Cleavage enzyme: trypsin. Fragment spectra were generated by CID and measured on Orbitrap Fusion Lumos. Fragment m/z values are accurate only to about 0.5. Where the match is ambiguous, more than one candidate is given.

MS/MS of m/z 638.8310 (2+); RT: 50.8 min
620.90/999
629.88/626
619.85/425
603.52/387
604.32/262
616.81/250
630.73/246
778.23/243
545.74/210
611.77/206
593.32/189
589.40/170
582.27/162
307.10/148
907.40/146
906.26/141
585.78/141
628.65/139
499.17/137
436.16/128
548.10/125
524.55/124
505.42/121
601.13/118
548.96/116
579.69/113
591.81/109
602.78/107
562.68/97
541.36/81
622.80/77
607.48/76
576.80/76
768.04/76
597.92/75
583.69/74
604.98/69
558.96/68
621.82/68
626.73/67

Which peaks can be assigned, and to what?
307.10 is y2+, 436.16 is y3+, 778.23 is y6+, 906.26 is y7+, 545.74 is y9++, 589.40 is y10++, 499.17 is b5+, 582.27 is b6-H2O+, 629.88 is parent-H2O++

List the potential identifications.
VSALQTQLEC[+57.0215]K
How sure: 99%